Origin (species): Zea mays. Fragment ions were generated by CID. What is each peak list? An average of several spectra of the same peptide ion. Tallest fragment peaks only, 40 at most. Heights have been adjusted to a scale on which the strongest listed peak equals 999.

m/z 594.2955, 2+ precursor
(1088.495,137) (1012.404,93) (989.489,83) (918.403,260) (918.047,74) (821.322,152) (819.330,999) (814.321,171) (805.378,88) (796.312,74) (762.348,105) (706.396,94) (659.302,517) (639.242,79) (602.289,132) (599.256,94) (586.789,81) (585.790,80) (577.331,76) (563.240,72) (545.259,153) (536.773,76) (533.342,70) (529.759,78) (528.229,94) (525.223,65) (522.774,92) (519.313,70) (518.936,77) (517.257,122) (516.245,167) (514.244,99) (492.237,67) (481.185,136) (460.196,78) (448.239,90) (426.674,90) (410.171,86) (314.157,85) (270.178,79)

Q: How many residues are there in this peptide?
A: It contains 12 residues.

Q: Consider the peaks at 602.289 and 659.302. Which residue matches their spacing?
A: Here the gap is 57.013, a match for glycine (G) with its residue mass of 57.021.

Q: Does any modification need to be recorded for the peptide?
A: Yes. On the peptide: carbamidomethylation on C5.

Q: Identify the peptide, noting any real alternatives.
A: VGLVC[Carbamidomethyl]GGPSGER, probability 99%

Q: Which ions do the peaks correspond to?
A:
m/z 270.178: b3
m/z 410.171: y8^2+
m/z 516.245: y10^2+
m/z 528.229: y5-NH3
m/z 545.259: y5
m/z 602.289: y6
m/z 659.302: y7
m/z 819.330: y8
m/z 918.403: y9
m/z 1088.495: y11